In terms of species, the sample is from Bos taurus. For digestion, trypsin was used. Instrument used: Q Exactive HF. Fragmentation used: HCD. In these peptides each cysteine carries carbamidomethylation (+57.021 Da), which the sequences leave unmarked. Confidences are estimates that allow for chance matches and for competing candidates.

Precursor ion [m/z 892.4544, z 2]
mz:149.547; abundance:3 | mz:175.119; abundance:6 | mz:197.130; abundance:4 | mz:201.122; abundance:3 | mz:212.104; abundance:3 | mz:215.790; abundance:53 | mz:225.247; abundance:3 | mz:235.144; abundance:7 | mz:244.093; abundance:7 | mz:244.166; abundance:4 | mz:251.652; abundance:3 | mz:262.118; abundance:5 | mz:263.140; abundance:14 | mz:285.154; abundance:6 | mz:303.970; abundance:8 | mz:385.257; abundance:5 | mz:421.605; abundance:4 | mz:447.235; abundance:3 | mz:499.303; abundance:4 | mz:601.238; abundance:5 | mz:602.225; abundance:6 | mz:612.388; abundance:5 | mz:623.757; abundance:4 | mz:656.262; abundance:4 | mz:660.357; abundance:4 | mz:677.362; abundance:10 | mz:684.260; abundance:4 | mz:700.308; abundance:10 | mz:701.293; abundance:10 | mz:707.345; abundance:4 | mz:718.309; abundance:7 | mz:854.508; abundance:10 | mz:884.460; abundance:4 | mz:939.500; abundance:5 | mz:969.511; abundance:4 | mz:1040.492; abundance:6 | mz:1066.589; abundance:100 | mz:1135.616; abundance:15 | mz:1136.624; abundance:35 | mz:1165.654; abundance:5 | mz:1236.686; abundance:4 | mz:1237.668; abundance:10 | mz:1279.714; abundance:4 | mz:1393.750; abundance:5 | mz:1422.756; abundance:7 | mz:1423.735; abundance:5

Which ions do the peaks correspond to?
- y1, 175.119
- int(VP), 197.130
- int(NP), 212.104
- b2, 244.093
- int(NF), 262.118
- y3, 385.257
- y4, 499.303
- b5-18, 601.238
- b5-17, 602.225
- y5, 612.388
- b6-18, 700.308
- b6-17, 701.293
- b6, 718.309
- y7, 854.508
- y9, 1066.589
- y10, 1165.654
- y11, 1279.714
- y12, 1393.750

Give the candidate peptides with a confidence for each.
ENFNNVPDLELNPIR
Confidence: 99%

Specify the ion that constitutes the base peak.
Identity of m/z 1066.589: y9 - the last 9 residues (PDLELNPIR), charge 1+.

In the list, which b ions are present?
b2 and b6.

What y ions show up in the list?
y1, y3, y4, y5, y7, y9, y10, y11 and y12.